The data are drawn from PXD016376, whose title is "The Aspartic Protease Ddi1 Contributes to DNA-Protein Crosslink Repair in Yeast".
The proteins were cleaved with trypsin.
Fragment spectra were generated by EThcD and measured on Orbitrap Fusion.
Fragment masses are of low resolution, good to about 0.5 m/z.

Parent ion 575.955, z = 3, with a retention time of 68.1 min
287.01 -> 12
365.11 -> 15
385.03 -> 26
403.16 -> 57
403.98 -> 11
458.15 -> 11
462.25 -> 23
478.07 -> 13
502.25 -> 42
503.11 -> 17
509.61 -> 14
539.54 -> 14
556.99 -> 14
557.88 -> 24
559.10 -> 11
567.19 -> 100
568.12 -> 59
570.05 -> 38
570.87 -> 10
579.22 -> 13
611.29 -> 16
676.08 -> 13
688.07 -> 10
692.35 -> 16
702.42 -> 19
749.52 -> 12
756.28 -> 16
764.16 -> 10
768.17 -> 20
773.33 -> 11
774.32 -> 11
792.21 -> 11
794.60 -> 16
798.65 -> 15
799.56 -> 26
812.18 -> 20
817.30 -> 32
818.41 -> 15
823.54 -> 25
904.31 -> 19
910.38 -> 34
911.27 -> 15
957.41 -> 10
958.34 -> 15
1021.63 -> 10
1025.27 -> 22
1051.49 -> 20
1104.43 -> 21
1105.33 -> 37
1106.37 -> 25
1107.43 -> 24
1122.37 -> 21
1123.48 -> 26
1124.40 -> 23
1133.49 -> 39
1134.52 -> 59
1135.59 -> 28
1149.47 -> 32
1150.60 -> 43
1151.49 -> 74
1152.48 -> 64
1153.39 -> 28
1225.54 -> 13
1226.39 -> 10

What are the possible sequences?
{"SLFHSLDSFLTEMAK": "99%"}

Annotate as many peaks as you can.
365.11 (c3), 462.25 (z4), 478.07 (y4), 502.25 (c4), 579.22 (y5), 692.35 (y6), 702.42 (c6), 812.18 (z14(2+)), 817.30 (c7), 823.54 (z7), 904.31 (c8), 910.38 (z8), 1025.27 (z9), 1051.49 (c9), 1225.54 (z11)

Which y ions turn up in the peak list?
y4, y5 and y6.

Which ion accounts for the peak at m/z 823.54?
The peak at m/z 823.54 is z7: the last 7 residues (FLTEMAK), charge 1+.

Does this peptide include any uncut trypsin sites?
No missed sites.

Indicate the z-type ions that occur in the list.
z4, z7, z8, z9, z11 and z14.